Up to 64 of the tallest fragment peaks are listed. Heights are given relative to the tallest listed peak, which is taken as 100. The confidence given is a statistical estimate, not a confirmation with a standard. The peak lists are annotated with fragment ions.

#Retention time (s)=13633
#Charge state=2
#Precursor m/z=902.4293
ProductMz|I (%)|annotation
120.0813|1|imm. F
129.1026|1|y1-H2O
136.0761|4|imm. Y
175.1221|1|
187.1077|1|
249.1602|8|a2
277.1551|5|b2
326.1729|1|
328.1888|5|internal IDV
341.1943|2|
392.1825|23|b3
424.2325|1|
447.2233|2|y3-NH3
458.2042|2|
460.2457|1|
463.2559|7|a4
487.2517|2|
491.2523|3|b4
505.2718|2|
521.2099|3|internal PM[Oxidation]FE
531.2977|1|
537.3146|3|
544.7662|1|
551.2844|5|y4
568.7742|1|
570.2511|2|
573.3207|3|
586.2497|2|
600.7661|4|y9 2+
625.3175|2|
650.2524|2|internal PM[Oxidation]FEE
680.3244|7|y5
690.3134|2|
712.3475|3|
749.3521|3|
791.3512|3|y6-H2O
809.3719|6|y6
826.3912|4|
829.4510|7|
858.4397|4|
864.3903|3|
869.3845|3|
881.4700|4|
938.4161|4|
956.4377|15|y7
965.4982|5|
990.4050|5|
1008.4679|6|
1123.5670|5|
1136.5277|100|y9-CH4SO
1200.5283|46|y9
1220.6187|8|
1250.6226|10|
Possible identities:
#1 YIDVLPM[Oxidation]FEESW[Dioxidation]VK, 85%
Mass error: +0.2 ppm | Backbone bonds with an ion: 8 of 13 | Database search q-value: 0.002 | Neutral mass: 1802.844 Da

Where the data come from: The study covers Homo sapiens and Toxoplasma gondii RH. Sample conditions: strain: RH AP2XII-1 mAID / AP2XI-2 mAID; material: infected human foreskin fibroblast cells; genotype: AP2XII-1 and AP2XI-2 conditional double knockdown (auxin-inducible degron); treatment: indole-3-acetic acid (AP2 depletion); time: 48 h; medium: DMEM with 10% fetal bovine serum. Protease: trypsin. These spectra were measured on Q Exactive HF.